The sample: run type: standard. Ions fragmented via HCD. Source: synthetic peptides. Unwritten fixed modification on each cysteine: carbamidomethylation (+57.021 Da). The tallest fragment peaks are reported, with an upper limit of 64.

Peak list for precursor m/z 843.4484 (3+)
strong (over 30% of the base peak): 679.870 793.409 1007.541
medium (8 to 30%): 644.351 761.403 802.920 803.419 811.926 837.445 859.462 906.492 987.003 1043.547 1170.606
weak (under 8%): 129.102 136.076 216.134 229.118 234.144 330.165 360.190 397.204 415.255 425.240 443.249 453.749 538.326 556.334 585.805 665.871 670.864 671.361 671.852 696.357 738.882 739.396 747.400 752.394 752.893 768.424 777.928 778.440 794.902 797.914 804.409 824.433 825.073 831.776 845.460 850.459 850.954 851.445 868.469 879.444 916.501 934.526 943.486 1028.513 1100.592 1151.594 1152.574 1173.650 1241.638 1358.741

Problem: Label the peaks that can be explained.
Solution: 793.409: y7; 1007.541: y9; 679.870: b13^2; 803.419: b15-NH3^2; 802.920: b15-H2O^2; 859.462: b16-H2O^2; 837.445: precursor-H2O^3; 906.492: y8; 1170.606: y10; 811.926: b15^2; 761.403: b14^2; 1043.547: y19^2; 644.351: b12^2; 987.003: y18^2; 443.249: b4; 934.526: b8; 556.334: b5; 797.914: y15^2; 330.165: b3; 397.204: y7^2; 868.469: b16^2; 1173.650: b11; 752.893: b14-NH3^2; 671.361: b13-NH3^2; 670.864: b13-H2O^2; 216.134: y2-H2O; 425.240: b4-H2O; 1358.741: b13; 943.486: y17^2; 585.805: y10^2; 136.076: imm. Y; 752.394: b14-H2O^2; 234.144: y2; 1241.638: y11; 415.255: a4; 916.501: b8-H2O; 453.749: y8^2; 879.444: y16^2; 129.102: y1-H2O; 538.326: b5-H2O; 229.118: b2; 696.357: y6

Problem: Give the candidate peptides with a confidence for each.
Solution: LDTIISKYPAANAYTIPSDFISK
How sure: 0.99